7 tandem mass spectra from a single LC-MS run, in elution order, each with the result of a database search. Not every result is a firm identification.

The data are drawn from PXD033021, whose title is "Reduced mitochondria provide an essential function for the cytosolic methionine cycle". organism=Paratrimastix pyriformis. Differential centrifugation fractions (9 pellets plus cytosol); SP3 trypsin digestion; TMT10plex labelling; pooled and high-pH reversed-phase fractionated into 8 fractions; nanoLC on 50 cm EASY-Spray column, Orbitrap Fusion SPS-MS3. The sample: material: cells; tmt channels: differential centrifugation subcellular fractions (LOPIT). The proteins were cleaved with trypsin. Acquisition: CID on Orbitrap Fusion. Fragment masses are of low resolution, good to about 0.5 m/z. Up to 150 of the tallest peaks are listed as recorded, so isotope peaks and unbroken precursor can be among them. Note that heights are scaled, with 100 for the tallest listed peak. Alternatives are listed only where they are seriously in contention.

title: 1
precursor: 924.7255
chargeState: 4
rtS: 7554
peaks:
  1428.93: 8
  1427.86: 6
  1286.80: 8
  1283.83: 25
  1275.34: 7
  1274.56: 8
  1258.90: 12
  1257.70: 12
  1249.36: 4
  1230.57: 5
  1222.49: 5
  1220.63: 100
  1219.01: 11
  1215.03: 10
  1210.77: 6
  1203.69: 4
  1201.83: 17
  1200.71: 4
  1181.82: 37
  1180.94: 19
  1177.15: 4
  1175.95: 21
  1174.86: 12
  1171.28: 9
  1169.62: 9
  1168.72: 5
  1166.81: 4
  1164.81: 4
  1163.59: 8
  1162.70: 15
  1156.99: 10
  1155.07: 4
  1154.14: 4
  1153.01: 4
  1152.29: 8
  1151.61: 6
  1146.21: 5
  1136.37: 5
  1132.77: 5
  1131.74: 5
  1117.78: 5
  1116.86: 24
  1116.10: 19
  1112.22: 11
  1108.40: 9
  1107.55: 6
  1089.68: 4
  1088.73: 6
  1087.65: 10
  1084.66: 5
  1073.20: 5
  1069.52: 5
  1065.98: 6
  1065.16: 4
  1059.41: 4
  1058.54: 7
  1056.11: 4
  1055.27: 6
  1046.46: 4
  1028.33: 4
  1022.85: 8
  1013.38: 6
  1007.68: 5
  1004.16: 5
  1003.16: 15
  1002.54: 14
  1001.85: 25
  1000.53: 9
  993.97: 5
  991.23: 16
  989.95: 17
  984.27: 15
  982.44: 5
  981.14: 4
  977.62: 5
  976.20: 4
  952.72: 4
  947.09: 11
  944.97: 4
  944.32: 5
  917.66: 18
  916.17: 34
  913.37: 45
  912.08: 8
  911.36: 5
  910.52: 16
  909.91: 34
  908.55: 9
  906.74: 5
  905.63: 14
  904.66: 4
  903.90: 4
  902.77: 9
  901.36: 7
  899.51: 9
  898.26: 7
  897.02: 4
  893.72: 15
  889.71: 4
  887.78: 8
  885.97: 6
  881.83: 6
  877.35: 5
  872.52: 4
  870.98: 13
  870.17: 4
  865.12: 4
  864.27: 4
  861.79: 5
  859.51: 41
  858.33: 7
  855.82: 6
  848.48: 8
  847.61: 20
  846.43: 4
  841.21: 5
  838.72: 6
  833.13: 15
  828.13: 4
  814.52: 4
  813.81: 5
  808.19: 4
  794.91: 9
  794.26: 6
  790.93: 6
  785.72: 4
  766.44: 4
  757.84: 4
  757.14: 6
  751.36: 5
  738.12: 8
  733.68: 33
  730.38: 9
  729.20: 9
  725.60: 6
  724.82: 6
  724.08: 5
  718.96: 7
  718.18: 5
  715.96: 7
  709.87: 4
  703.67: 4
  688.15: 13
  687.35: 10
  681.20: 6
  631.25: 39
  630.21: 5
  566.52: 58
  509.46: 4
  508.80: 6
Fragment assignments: none
Putative IDs: no peptide assigned

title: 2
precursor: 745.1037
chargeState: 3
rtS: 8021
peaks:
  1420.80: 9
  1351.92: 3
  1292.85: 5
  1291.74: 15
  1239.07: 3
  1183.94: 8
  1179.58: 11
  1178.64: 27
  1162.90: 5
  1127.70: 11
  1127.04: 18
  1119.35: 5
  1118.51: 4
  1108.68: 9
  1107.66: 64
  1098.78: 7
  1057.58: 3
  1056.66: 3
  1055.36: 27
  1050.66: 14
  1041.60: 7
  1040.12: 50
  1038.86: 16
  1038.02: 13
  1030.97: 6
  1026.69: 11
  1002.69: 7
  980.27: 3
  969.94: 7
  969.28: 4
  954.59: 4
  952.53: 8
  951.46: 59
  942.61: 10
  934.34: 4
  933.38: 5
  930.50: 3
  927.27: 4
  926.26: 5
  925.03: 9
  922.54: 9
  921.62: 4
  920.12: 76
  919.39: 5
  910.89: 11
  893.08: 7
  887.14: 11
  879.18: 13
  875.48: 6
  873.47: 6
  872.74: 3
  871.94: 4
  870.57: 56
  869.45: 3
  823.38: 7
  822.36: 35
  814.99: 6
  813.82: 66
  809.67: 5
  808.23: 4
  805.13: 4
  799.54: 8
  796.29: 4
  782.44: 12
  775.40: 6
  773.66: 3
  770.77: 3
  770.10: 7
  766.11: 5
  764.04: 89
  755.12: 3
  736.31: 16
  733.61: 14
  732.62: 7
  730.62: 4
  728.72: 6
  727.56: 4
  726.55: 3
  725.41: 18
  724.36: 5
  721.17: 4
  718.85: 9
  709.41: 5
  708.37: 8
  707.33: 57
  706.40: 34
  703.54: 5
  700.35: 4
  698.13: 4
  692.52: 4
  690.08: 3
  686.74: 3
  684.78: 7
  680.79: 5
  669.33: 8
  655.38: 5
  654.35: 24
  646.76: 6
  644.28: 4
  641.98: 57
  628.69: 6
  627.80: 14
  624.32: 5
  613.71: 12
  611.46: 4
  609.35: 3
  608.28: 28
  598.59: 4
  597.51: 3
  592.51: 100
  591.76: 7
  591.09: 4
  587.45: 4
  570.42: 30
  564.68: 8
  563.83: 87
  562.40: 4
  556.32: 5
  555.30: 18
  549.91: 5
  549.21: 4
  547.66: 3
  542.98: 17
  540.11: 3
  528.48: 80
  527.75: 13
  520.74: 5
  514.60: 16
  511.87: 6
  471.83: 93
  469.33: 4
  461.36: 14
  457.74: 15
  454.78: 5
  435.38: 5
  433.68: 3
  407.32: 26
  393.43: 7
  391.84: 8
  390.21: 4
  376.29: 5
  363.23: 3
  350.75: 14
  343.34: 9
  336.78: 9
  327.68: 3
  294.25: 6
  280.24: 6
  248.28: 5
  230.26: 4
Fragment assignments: y3 +NTR (390.21), y4 +A (461.36), y5 +F (608.28), y6 +V (707.33), y7 +D (822.36), y8 +E (951.46), y9 +V (1050.66), y10 +G (1107.66), y11 +A (1178.64), y12 +L (1291.74), y13 +Q(deam) (1420.80), b1 +(tmt)-K(tmt) (587.45), b2^2 +L (350.75), b3^2 +L (407.32), b4 +Q(deam) (942.61), b4^2 (471.83), b5^2 +L (528.48), b6^2 +A (563.83), b7^2 +G (592.51), b8^2 +V (641.98), b9^2 +E (706.40), b10^2 +D (764.04), b11^2 +V (813.82), b12^2 +F (887.14), b13^2 +A (922.54), y5 M+1 (609.35), y6 M+1 (708.37), y7 M+1 (823.38), y8 M+1 (952.53), y10 M+1 (1108.68), y11 M+1 (1179.58), y12 M+1 (1292.85)
Putative IDs: {"(tmt)-K(tmt)LLQ(deam)LAGVEDVFANTR": 0.98}
Monoisotopic mass: 2232.2884 Da
Bonds covered: 13 of 15
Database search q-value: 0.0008

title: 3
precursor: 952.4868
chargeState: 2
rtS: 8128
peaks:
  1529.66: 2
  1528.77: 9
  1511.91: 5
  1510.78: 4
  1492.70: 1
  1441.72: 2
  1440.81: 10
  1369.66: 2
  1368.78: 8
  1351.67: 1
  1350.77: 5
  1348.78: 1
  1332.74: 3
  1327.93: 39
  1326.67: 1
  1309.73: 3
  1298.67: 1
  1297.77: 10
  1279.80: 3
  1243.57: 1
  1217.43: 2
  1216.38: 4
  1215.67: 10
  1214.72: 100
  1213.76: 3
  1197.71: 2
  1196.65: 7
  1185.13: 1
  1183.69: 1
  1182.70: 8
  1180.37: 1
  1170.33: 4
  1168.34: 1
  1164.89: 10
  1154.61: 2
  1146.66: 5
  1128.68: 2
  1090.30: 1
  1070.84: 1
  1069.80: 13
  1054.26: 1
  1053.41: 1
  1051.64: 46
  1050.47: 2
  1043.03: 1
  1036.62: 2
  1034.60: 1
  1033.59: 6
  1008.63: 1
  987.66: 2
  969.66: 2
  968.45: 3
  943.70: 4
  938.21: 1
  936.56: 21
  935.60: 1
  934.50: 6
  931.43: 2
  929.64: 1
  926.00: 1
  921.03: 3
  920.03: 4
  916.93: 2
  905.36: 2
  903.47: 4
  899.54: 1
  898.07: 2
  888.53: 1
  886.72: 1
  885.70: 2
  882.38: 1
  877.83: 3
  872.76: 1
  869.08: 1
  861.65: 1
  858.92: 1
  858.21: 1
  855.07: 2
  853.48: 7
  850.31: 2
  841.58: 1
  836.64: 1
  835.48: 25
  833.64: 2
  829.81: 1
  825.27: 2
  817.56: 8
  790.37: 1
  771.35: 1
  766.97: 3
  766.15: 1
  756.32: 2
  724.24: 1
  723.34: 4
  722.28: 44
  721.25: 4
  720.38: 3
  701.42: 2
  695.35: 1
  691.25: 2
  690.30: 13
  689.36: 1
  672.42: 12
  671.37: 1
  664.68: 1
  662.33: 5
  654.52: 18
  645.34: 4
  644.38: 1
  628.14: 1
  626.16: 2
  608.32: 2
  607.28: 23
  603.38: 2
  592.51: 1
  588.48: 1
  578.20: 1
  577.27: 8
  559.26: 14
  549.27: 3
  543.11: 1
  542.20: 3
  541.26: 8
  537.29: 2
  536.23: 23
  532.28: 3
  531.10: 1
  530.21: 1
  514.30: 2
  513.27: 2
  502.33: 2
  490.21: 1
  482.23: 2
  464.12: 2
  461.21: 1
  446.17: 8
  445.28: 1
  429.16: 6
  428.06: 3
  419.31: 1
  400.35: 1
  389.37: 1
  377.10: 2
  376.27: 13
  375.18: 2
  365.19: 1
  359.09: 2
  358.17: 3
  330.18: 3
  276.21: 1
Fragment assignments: y1 +K(tmt) (376.27), y2 +C(cam) (536.23), y3 +A (607.28), y4 +D (722.28), y5 +L (835.48), y6 +T (936.56), y7 +D (1051.64), y8 +Y (1214.72), y9 +I (1327.93), y10 +L (1440.81), y11 +A (1511.91), b5 (464.12), b6 +L (577.27), b7 +I (690.30), b8 +Y (853.48), b9 +D (968.45), b10 +T (1069.80), b11 +L (1182.70), b12 +D (1297.77), b13 +A (1368.78), b14 +C(cam) (1528.77), y5-H2O (817.56), y7-H2O (1033.59), y8-H2O (1196.65), y9-H2O (1309.73), b5-H2O (446.17), b6-H2O (559.26), b7-H2O (672.42), b12-H2O (1279.80), b13-H2O (1350.77), b14-H2O (1510.78), a6 (549.27), parent-H2O^2 (943.70), y1 M+1 (377.10), y2 M+1 (537.29), b6 M+1 (578.20), y3 M+1 (608.32), b7 M+1 (691.25), y4 M+1 (723.34), y5 M+1 (836.64), y7-H2O M+1 (1034.60), b10 M+1 (1070.84), b11 M+1 (1183.69), y8-H2O M+1 (1197.71), y8 M+1 (1215.67), b12 M+1 (1298.67), b13-H2O M+1 (1351.67), b13 M+1 (1369.66), y10 M+1 (1441.72), b14 M+1 (1529.66)
Putative IDs: {"STGFALIYDTLDAC(cam)K(tmt)": 0.99}
Monoisotopic mass: 1902.9600 Da
Bonds covered: 11 of 14
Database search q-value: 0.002

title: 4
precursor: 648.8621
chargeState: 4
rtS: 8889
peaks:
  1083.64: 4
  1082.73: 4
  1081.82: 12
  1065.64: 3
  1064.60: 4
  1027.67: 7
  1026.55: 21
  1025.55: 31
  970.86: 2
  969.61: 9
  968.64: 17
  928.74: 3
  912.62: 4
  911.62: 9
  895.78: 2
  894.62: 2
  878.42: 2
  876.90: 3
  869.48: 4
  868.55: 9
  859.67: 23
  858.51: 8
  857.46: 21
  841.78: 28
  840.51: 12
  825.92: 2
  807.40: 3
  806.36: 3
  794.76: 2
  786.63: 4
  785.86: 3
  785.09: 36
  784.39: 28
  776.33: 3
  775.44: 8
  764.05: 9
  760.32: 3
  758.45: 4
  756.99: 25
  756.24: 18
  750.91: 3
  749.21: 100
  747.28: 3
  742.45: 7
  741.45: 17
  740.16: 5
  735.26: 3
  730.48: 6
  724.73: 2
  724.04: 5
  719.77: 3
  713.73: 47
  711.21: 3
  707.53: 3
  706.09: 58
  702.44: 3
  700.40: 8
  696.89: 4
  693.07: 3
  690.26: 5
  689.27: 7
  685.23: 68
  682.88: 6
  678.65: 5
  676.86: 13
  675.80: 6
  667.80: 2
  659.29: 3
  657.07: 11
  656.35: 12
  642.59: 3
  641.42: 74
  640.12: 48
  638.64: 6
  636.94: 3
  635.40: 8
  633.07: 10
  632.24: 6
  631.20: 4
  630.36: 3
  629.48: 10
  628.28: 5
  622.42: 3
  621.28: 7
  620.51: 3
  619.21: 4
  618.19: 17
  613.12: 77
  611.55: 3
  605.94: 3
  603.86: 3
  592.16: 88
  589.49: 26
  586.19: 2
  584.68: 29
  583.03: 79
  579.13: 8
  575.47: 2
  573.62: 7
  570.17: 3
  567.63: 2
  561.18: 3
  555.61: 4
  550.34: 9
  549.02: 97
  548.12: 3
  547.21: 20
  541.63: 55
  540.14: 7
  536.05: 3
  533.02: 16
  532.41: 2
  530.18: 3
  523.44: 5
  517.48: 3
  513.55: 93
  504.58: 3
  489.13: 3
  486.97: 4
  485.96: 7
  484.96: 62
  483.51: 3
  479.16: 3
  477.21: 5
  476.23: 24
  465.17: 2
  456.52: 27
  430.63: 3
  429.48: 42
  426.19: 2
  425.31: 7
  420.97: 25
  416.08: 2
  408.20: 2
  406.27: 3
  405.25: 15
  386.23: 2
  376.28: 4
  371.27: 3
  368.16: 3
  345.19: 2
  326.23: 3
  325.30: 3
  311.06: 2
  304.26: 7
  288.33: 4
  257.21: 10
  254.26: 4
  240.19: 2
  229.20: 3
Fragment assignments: y2 +ER (304.26), y3 +T (405.25), y4 +A (476.23), y5 +A (547.21), y6 +A (618.19), y7 +A (689.27), y8 +A (760.32), y9 +P (857.46), y9^2 (429.48), y11 +PA (1025.55), y12^2 +A (549.02), y13^2 +A (584.68), y14^2 +G (613.12), y15^2 +G (641.42), y16^2 +Q(deam) (706.09), y17^2 +T (756.24), y19^2 +GL (841.78), b5 (741.45), b6 +V (840.51), b7 +A (911.62), b8 +G (968.64), b9 +L (1081.82), b13^2 (713.73), b14^2 +A (749.21), b15^2 +A (784.39), b17-H2O^2 (859.67), b3 or y11^2 (513.55), y3 M+1 (406.27), y4 M+1 (477.21), y5 M+1 (548.12), y6 M+1 (619.21), y9 M+1 (858.51), b7 M+1 (912.62), b8 M+1 (969.61), y11 M+1 (1026.55), b9 M+1 (1082.73)
Putative IDs: {"(tmt)-VALDIVAGLTQ(deam)GGAAPAPAAAAATER": 0.95}
Monoisotopic mass: 2591.4122 Da
Bonds covered: 19 of 25
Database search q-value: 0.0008

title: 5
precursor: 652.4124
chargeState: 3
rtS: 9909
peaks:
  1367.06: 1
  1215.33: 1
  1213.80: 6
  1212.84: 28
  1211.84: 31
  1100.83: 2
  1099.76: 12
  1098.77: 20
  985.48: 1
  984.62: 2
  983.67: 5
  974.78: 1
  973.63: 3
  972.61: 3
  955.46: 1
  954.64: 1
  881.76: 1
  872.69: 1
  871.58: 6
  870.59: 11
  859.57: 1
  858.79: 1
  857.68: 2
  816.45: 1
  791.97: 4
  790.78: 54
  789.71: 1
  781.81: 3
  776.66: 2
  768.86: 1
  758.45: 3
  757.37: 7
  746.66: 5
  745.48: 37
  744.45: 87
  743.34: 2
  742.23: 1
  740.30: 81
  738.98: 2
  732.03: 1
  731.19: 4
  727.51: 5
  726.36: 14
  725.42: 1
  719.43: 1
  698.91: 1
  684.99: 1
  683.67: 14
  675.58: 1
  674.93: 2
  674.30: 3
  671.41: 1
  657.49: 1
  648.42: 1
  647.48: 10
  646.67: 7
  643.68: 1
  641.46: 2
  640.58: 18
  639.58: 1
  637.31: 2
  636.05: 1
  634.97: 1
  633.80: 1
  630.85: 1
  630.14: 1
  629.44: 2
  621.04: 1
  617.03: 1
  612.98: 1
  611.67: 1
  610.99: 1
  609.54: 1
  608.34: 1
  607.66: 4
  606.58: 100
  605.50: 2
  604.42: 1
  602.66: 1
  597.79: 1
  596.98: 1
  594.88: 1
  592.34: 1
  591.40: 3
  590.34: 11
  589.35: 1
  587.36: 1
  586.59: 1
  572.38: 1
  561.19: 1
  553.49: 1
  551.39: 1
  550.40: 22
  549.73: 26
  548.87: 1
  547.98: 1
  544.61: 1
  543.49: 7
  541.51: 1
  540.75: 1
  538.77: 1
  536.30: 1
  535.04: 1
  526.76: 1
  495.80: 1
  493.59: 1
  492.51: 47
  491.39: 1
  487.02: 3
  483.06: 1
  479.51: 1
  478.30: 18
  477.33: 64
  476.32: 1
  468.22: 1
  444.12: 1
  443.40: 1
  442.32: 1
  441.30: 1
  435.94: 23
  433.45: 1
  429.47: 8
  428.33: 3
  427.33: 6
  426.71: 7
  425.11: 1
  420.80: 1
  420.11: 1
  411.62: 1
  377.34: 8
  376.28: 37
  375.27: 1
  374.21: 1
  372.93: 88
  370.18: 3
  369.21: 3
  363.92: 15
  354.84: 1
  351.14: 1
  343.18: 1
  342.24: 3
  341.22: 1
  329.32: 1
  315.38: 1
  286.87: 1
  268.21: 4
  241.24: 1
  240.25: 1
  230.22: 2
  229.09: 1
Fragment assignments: y1 +K(tmt) (376.28), y2 +T (477.33), y3 +L (590.34), y4 +G (647.48), y5 +P (744.45), y5^2 (372.93), y6 +L (857.68), y6^2 (429.47), y7 +D (972.61), y7^2 (487.02), b2 +(tmt)-VV (428.33), b5 +DLT (757.37), b6 +L (870.59), b6^2 (435.94), b7 +I (983.67), b7^2 (492.51), b8 +D (1098.77), b8^2 (549.73), b9 +L (1211.84), b9^2 (606.58), b11^2 +PG (683.67), b12^2 +L (740.30), b13^2 +T (790.78), y4-H2O (629.44), y1 M+1 (377.34), y2 M+1 (478.30), y3 M+1 (591.40), y4 M+1 (648.42), y5 M+1 (745.48), b5 M+1 (758.45), y6 M+1 (858.79), b6 M+1 (871.58), b7 M+1 (984.62), b8 M+1 (1099.76), b9 M+1 (1212.84)
Putative IDs: {"(tmt)-VVDLTLIDLPGLTK(tmt)": 0.99}
Monoisotopic mass: 1954.2120 Da
Bonds covered: 10 of 13
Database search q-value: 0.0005
Specificity: one end was not made by the enzyme

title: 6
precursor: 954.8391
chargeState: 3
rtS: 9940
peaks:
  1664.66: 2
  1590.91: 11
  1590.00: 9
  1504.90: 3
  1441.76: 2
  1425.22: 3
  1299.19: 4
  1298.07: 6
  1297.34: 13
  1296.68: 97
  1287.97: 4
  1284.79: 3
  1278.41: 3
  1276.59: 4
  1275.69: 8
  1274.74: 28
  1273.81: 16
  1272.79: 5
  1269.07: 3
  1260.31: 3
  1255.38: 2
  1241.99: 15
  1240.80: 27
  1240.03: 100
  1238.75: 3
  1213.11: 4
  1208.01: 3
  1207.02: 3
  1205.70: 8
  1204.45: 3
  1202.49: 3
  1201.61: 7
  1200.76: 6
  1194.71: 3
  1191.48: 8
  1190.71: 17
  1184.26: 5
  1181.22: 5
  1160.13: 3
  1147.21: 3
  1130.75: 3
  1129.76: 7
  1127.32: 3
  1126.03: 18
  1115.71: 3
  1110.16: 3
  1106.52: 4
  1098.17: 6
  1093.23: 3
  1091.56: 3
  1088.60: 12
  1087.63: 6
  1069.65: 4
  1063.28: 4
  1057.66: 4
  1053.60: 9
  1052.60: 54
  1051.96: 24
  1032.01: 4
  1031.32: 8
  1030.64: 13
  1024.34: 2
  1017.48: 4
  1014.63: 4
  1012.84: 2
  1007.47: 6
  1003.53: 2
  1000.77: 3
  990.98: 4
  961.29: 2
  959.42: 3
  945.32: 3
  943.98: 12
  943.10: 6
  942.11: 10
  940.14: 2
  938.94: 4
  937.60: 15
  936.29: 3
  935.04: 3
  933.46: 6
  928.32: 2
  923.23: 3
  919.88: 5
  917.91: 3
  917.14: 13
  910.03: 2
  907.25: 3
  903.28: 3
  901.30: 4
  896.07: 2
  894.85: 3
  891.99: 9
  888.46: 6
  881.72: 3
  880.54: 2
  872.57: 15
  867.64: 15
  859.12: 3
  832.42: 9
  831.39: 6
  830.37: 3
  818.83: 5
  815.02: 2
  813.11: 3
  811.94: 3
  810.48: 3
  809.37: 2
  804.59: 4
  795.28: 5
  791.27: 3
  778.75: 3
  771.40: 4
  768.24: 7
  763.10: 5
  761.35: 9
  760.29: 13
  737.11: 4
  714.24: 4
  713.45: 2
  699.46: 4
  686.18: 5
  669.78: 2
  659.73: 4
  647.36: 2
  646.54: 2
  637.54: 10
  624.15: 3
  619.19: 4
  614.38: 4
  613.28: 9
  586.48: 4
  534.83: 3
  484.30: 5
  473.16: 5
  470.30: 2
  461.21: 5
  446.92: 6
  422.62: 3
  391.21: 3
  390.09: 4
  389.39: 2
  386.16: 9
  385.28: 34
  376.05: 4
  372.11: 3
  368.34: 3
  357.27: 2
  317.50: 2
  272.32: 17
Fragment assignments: y2 +PR (272.32), y3 +I (385.28), y4 +V (484.30), y5 +E (613.28), y6 +F (760.29), y9 +AQA (1030.64), y10 +V (1129.76), y11 +A (1200.76), y14 +PYQ(deam) (1590.00), b4 (586.48), b7 +QGT (872.57), b9 +SQ (1087.63), b10 +W (1273.81), b10^2 (637.54), b13^2 +PYQ(deam) (832.42), b14^2 +A (867.64), b15^2 +V (917.14), b18^2 +AQA (1051.96), b19^2 +F (1126.03), b21^2 +EV (1240.03), y3 M+1 (386.16), y5 M+1 (614.38), y10 M+1 (1130.75), y14 M+1 (1590.91)
Putative IDs: {"(tmt)-AATIQGTSQWPYQ(deam)AVAQAFEVIPR": 0.85, "(tmt)-AATIQGTSQ(deam)WPYQAVAQAFEVIPR": 0.05}
Monoisotopic mass: 2861.4915 Da
Bonds covered: 12 of 23
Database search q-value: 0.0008

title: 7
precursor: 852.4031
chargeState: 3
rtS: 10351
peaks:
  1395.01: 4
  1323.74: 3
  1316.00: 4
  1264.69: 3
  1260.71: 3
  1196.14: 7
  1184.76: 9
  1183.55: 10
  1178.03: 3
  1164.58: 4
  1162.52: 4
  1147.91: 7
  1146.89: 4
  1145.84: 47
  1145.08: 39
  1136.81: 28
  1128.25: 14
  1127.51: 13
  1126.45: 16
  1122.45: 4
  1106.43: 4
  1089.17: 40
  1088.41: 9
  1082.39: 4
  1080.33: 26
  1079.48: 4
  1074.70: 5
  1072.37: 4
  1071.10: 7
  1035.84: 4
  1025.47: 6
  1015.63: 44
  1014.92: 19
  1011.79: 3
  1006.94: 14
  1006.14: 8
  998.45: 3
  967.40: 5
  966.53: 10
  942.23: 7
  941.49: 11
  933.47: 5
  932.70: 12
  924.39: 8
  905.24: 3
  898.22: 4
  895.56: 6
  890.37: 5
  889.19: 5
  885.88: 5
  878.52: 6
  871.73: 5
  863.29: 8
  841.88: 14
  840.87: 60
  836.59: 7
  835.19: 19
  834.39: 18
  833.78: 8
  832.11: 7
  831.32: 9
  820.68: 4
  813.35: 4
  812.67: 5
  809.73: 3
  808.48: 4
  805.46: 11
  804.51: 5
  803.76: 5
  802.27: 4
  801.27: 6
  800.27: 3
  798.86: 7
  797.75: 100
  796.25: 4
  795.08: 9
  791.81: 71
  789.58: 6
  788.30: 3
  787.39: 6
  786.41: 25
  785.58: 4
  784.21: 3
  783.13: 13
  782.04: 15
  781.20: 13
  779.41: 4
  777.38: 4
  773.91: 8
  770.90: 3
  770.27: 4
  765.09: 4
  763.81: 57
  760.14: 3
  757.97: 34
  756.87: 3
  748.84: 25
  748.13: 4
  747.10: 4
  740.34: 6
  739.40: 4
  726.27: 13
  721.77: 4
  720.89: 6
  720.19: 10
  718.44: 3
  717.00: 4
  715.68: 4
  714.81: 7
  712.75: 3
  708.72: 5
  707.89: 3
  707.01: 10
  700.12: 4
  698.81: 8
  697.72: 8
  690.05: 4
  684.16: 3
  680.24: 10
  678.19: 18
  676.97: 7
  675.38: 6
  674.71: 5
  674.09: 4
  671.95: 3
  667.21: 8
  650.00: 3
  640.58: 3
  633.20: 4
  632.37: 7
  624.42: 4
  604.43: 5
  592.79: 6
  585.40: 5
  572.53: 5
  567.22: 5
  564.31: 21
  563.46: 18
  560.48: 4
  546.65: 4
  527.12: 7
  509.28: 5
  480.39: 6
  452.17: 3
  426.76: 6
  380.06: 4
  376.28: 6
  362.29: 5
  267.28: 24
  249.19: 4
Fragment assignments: y2 +TF (267.28), b3 +(tmt)-GYL (563.46), b7 (966.53), b8 +C(cam) (1126.45), b9 +G (1183.55), b11^2 +PN (697.72), b12^2 +T (748.84), b13^2 +N (805.46), b16^2 +GSQ (941.49), b17^2 +F (1014.92), b18^2 +F (1088.41), b19^2 +L (1145.08), b16-H2O^2 (932.70), b7 M+1 (967.40), b8 M+1 (1127.51)
Putative IDs: {"(tmt)-GYLSMANC(cam)GPNTNGSQFFLTF": 0.90}
Monoisotopic mass: 2554.1824 Da
Bonds covered: 11 of 20
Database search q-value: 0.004
Specificity: one end was not made by the enzyme